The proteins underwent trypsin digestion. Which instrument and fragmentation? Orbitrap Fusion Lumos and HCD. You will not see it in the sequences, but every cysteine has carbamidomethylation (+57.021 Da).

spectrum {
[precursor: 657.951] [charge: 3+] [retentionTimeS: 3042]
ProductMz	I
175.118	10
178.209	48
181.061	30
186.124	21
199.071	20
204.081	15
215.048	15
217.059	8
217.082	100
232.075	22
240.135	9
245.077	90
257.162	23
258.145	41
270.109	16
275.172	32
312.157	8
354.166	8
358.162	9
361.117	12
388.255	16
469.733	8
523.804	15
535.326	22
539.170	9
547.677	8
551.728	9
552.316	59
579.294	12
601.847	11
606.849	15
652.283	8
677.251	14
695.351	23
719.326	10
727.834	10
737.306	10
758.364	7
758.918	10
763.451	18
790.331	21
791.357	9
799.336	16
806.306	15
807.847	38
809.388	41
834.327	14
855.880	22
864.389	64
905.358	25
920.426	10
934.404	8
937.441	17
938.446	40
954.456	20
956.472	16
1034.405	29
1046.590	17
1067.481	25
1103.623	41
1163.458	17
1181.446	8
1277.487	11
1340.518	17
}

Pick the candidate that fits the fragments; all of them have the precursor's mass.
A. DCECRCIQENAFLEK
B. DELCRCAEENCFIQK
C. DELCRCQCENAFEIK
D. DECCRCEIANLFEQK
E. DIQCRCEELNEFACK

B fits best. Count of matched b and y ions: 1 for A, 17 for B, 6 for C, 4 for D and 0 for E.

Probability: 99%
Interpreted peaks: 204.081 [int(CA-28)]; 217.082 [a2]; 232.075 [int(CA)]; 245.077 [b2]; 257.162 [y2-18]; 258.145 [y2-17]; 275.172 [y2]; 358.162 [b3]; 361.117 [int(CAE)]; 388.255 [y3]; 535.326 [y4]; 652.283 [p-17^3+]; 695.351 [y5]; 719.326 [y11-17^2+]; 727.834 [y11^2+]; 799.336 [y12-17^2+]; 807.847 [y12^2+]; 809.388 [y6]; 834.327 [b6]; 855.880 [y13-17^2+]; 864.389 [y13^2+]; 905.358 [b7]; 920.426 [y7-18]; 938.446 [y7]; 1034.405 [b8]; 1067.481 [y8]; 1163.458 [b9]; 1277.487 [b10]